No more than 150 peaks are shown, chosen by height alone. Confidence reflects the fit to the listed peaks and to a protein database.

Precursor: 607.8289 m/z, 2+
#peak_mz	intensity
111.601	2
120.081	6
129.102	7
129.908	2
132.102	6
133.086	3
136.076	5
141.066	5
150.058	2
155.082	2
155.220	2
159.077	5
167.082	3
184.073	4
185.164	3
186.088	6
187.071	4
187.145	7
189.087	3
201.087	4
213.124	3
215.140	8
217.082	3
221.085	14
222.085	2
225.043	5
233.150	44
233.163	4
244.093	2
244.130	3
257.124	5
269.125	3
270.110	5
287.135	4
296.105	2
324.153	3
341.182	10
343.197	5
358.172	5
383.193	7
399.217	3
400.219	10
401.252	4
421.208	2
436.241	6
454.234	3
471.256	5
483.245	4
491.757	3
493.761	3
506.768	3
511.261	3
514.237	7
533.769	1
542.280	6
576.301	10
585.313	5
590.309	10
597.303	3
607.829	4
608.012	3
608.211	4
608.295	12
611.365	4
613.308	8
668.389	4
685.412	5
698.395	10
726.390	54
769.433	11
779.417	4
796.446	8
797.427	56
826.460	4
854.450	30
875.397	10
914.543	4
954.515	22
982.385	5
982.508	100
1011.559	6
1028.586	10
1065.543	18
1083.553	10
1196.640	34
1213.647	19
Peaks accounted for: y1 = 132.102 | y2 = 233.150 | y9 = 914.543 | y10 = 1028.586 | b2 = 187.071 | b5 = 514.237 | b6 = 613.308 | b7 = 726.390 | b8 = 797.427 | b8 2+ = 399.217 | b9 = 854.450 | b10 = 982.508 | b10 2+ = 491.757 | b11 = 1083.553 | b11 2+ = 542.280 | y2-H2O = 215.140 | y3-H2O = 343.197 | y4-H2O = 400.219 | y5-H2O = 471.256 | y10-NH3 = 1011.559 | b8-H2O = 779.417 | b10-NH3 2+ = 483.245 | b11-H2O = 1065.543 | b11-NH3 2+ = 533.769 | a2 = 159.077 | a6 = 585.313 | a7 = 698.395 | a8 = 769.433 | a10 = 954.515 | precursor 2+ = 607.829 | int GQ = 186.088 | int EN = 244.093 | int AGQ = 257.124 | int GQT-H2O = 269.125 | int GQT = 287.135 | int AGQT = 358.172
Leading candidate: GENGRVLAGQTL
ID confidence: 99%
Calculated mass: 1213.6415 Da; Intensity explained: 64%; Bond coverage: 9 of 11; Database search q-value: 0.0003; Species: Homo sapiens

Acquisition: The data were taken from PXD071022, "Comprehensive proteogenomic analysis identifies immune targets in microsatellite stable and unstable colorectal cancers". organism=Homo sapiens. Experimental condition: material: primary tumor tissue (large intestine); clinical group: colorectal adenocarcinoma; extract: HLA class I peptides (W6/32 immunoprecipitation). No protease was added before measurement. Source instrument: Orbitrap Ascend.